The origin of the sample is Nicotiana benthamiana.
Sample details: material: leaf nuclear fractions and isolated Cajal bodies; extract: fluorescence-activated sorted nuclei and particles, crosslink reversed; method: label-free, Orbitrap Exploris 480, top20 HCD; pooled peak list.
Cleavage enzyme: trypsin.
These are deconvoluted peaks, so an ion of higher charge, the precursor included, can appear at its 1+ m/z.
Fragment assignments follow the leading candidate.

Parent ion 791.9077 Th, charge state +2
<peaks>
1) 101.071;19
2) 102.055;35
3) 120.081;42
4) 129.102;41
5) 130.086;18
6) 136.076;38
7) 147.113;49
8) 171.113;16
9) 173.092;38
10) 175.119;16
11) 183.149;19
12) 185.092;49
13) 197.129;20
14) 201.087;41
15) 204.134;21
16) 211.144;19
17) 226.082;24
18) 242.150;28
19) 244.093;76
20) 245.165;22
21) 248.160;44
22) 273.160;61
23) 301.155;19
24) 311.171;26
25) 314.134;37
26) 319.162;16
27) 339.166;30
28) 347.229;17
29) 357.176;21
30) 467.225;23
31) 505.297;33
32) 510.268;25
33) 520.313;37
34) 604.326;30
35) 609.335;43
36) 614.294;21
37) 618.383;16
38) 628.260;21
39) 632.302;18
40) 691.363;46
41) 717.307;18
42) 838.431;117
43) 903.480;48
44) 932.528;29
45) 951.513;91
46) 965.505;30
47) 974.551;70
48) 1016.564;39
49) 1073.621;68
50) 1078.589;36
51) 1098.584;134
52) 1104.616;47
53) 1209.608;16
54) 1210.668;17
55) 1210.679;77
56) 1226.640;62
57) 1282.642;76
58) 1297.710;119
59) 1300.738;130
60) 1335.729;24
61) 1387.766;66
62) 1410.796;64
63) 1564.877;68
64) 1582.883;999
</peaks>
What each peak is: {"101.071": "imm Q", "102.055": "a1", "120.081": "imm F", "129.102": "y1-H2O", "130.086": "y1-NH3", "147.113": "y1", "204.134": "y2", "226.082": "b2-H2O", "244.093": "b2", "319.162": "y3", "339.166": "b3-H2O", "357.176": "b3", "467.225": "b4-H2O", "604.326": "y6", "614.294": "b5-H2O", "632.302": "b5", "691.363": "y7", "838.431": "y8", "951.513": "y9", "1098.584": "y10", "1209.608": "y11-NH3", "1226.640": "y11"}
Putative peptide: ENIQFIFSTAIDGK
Probability correct: 0.60
Competing matches: ENIQFIFSTALDGK, 0.35
Precursor neutral mass: 1581.801 Da